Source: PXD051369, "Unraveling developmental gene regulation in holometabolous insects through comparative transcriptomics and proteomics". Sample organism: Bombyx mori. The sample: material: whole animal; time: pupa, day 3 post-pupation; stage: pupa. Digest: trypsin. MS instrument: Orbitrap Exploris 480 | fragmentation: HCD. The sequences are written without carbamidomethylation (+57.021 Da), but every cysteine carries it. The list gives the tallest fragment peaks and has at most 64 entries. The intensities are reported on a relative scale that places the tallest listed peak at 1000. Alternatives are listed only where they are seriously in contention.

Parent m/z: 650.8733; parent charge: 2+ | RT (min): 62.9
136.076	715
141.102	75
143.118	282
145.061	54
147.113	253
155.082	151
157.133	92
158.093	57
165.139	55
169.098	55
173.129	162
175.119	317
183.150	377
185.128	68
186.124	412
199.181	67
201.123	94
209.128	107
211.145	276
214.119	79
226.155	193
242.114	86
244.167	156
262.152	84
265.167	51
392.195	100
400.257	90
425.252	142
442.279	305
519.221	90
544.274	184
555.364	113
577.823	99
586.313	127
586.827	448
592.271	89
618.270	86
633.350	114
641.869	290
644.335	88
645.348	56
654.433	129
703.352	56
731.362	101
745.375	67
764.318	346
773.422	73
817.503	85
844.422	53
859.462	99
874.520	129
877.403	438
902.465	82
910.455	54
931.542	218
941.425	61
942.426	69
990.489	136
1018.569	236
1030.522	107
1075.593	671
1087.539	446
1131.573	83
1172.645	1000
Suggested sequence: KPGSGGYVLPGLR
Est. probability: 0.99
Modified residues: none | Molecular formula: C59H97N17O16 | Monoisotopic mass: 1299.7299 Da | Intensity explained: 55% | Bonds covered: 10 of 12 | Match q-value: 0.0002 | Order taken from the database: P10-L12
What each peak is: 175.119 [y1], 442.279 [y4], 555.364 [y5], 654.433 [y6], 817.503 [y7], 874.520 [y8], 931.542 [y9], 1018.569 [y10], 1075.593 [y11], 1172.645 [y12], 586.827 [y12^2], 226.155 [b2], 158.093 [y1-NH3], 425.252 [y4-NH3], 577.823 [y12-H2O^2], 209.128 [b2-NH3], 265.167 [b3-H2O], 641.869 [p-H2O^2], 145.061 [int(GS)], 155.082 [int(PG)], 183.150 [int(LP-CO)], 211.145 [int(LP)], 242.114 [int(PGS)], 519.221 [int(PGSGGY)], 136.076 [imm(Y)]